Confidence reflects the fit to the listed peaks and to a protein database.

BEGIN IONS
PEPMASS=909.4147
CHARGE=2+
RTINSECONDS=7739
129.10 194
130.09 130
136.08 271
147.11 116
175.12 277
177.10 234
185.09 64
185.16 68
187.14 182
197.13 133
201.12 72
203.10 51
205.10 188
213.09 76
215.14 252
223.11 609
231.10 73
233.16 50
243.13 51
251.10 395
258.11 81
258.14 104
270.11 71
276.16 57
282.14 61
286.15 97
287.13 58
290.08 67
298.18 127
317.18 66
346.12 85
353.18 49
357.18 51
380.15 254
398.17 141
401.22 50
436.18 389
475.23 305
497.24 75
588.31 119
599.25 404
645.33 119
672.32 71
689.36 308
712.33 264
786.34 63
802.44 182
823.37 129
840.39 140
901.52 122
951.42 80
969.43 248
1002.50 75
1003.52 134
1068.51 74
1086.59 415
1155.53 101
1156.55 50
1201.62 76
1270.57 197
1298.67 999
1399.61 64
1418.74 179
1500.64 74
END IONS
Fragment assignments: 599.25: y(4); 436.18: y(3); 136.08: Y immonium; 712.33: y(5); 969.43: y(7); 177.10: a(2); 1270.57: y(10); 129.10: y(1)-H2O; 205.10: b(2); 840.39: y(6); 130.09: y(1)-NH3; 823.37: y(6)-NH3; 147.11: y(1); 258.14: y(2)-H2O; 1155.53: y(9); 346.12: TED internal; 951.42: y(7)-H2O; 1068.51: y(8); 1500.64: y(12); 1399.61: y(11); 276.16: y(2); 357.18: VEQ internal; 401.22: b(4)-H2O
Top candidate: GFITEDSVEQLYC[+57.0215]EK [0.99]
Modifications: carbamidomethylation on C13; Elemental formula: C79H120N18O29S; Mass error: -2.2 ppm; Share of listed intensity explained: 35%; Bonds covered: 13 of 14; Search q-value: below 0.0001; Measured neutral mass: 1816.815 Da

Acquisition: Origin (species): Schistosoma mansoni. Conditions of this sample: material: male posterior third (back end); time: adult, 45 days after mouse infection; sex: male. The protease used was trypsin.